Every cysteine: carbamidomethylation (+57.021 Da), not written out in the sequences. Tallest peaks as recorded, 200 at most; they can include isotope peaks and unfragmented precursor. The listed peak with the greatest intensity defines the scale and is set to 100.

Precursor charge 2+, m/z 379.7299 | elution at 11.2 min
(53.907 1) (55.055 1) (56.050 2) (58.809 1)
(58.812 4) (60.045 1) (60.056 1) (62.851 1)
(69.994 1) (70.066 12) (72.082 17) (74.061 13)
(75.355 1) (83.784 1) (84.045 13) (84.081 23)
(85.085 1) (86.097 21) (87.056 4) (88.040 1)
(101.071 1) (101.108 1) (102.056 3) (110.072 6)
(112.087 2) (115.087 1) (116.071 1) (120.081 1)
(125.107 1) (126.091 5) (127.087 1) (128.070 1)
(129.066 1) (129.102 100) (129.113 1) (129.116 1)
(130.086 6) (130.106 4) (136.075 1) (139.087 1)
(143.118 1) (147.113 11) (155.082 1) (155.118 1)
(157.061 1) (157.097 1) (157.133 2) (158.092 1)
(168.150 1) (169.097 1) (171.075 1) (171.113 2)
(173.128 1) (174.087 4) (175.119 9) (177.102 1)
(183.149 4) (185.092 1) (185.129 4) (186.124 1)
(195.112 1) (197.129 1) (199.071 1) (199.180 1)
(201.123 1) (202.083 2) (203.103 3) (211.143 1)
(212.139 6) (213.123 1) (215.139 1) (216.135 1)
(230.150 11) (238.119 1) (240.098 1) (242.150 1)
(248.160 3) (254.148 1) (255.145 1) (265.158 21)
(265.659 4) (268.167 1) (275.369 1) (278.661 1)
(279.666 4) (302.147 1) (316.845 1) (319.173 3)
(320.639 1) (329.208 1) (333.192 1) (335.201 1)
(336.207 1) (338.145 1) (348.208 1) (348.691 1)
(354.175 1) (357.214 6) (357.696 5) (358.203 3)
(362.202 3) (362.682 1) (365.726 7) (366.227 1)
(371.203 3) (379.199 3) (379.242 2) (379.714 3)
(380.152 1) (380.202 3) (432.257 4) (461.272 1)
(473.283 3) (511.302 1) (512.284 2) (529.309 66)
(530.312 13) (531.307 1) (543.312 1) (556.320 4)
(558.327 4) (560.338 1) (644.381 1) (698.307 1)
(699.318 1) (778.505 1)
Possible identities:
  TKPLGSR	90%
Calculated monoisotopic mass: 757.4446 Da; Error: +0.8 ppm; Intensity explained: 42%; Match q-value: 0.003; Source protein: Tripeptidyl-peptidase 2 (TPP2, P29144); Protein's organism: Homo sapiens; Observed mass: 757.445 Da; Order not shown by the fragments: G5-S6
Fragment matches: y1 at 175.119; y3 at 319.173; y4 at 432.257; y5 at 529.309; y5²⁺ at 265.158; y6²⁺ at 329.208; b2 at 230.150; y1-NH3 at 158.092; y3-NH3 at 302.147; y5-H2O at 511.302; y5-NH3 at 512.284; b2-H2O at 212.139; b2-NH3 at 213.123; a1 at 74.061; int(PLG) at 268.167; imm S at 60.045; imm P at 70.066; imm K-NH3 at 84.081; imm L/I at 86.097; imm K at 101.108; imm R-NH3 at 112.087; imm R at 129.113; imm K-NH3 13C at 85.085; y5²⁺ 13C at 265.659; y5 13C at 530.312

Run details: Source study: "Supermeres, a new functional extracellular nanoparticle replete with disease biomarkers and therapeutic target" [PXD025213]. Sample: Homo sapiens. The protease here was trypsin. Fragmentation was carried out by HCD, with Q Exactive Plus as the instrument.